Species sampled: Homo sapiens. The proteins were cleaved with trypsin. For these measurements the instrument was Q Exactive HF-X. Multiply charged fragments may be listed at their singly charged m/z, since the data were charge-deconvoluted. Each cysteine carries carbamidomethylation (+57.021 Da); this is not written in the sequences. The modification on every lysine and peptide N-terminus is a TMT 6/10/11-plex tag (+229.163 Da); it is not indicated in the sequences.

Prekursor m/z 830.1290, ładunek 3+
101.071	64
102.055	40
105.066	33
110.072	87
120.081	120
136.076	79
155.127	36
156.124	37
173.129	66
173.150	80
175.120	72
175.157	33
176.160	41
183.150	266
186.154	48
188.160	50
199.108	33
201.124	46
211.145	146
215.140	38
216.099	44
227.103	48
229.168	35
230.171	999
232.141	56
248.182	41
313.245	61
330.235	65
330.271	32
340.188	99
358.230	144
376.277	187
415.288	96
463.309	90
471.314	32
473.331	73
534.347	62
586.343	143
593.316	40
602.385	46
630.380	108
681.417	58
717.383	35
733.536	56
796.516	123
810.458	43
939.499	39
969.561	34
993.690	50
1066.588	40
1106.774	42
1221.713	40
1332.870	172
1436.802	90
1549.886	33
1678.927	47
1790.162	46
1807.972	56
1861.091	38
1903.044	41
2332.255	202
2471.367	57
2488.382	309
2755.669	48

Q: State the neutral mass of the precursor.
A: The value is 2487.365 Da, the product of (m/z − 1.00728) and 3.

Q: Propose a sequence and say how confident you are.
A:
* QLDMFKTNLEEFASK (99%)

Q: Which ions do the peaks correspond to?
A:
376.277,y1 +K
463.309,y2 +S
534.347,y3 +A
681.417,y4 +F
810.458,y5 +E
939.499,y6 +E
1903.044,y12
358.230,b1 +Q
471.314,b2 +L
586.343,b3 +D
717.383,b4 +M
1221.713,b6 +FK
1436.802,b8 +TN
1549.886,b9 +L
1678.927,b10 +E
1807.972,b11 +E
330.235,a1
2488.382,precursor
101.071,Imm-Q
102.055,Imm-E
120.081,Imm-F
230.171,tag ion